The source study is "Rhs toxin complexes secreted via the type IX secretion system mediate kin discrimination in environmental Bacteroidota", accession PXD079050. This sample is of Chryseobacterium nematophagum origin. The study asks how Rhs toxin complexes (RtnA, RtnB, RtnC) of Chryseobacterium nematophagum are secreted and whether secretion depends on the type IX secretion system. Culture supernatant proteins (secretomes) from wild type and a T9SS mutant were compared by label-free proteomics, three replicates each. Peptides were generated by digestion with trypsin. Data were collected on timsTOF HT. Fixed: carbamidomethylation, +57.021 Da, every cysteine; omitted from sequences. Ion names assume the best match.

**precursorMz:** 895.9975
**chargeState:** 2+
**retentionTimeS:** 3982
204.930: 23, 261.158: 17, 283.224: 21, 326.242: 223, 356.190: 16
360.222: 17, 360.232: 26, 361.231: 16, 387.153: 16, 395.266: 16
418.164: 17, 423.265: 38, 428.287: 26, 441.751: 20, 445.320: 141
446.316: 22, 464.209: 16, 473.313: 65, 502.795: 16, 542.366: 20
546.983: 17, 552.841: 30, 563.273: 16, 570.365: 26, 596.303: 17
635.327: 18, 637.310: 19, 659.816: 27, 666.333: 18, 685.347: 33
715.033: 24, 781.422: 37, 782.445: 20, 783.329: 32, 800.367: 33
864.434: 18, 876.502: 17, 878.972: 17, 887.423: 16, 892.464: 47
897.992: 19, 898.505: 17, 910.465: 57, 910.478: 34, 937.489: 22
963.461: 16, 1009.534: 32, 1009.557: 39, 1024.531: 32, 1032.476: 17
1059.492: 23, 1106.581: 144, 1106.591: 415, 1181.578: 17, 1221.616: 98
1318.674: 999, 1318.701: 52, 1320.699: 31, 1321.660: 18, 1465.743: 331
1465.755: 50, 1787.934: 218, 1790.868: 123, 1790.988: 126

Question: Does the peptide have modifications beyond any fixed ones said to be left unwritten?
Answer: Yes, the peptide bears deamidation on N6.

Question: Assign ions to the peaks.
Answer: 423.265: y3 | 781.422: y6 | 910.465: y7 | 1009.534: y8 | 1106.591: y9 | 1221.616: y10 | 1318.674: y11 | 1465.743: y12 | 326.242: b3 | 473.313: b4 | 570.365: b5 | 782.445: b7 | 892.464: y7-H2O | 445.320: a4 | 542.366: a5 | 261.158: internal-LF

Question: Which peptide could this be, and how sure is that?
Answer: IVLFPN(deam)PVENMLYIK [secure, 99%]

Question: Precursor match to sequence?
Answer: The error is +6.5 ppm relative to the theoretical m/z of 895.9917.